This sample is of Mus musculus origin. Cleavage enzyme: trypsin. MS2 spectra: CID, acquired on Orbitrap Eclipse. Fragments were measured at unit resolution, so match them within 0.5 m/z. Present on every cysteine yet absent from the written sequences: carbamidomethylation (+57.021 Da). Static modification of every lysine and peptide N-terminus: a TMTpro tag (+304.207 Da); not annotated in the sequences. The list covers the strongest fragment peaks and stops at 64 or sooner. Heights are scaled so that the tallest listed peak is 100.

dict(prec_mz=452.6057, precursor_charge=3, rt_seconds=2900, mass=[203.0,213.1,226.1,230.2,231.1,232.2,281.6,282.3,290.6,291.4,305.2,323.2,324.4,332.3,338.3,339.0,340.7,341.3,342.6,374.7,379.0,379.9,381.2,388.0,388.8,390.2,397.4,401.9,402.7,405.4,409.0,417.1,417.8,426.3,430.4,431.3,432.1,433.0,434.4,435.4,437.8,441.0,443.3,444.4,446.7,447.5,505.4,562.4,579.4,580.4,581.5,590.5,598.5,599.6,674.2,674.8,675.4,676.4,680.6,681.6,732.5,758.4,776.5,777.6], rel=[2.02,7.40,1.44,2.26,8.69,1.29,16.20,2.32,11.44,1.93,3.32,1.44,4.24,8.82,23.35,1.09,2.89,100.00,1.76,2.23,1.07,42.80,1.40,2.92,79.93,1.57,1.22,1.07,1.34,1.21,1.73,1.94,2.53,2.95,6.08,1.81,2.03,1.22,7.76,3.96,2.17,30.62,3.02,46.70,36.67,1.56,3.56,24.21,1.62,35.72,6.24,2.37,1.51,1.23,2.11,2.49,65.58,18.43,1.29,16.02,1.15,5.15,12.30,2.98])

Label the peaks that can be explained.
290.6 -> y(2)^2+, 338.3 -> b(4)^2+, 341.3 -> y(3)^2+, 379.9 -> b(5)-H2O^2+, 388.8 -> b(5)^2+, 426.3 -> y(5)^2+, 444.4 -> b(6)-H2O^2+, 446.7 -> prec-H2O^3+, 505.4 -> b(2), 562.4 -> b(3), 580.4 -> y(2), 581.5 -> y(2) iso1, 675.4 -> b(4), 676.4 -> b(4) iso1, 681.6 -> y(3), 776.5 -> b(5)

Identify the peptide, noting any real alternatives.
EAGITEK (0.99)

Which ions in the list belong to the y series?
y2, y3 and y5.

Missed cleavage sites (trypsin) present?
It has none.

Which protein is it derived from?
Triosephosphate isomerase (Tpi1, P17751), residues 136 to 142.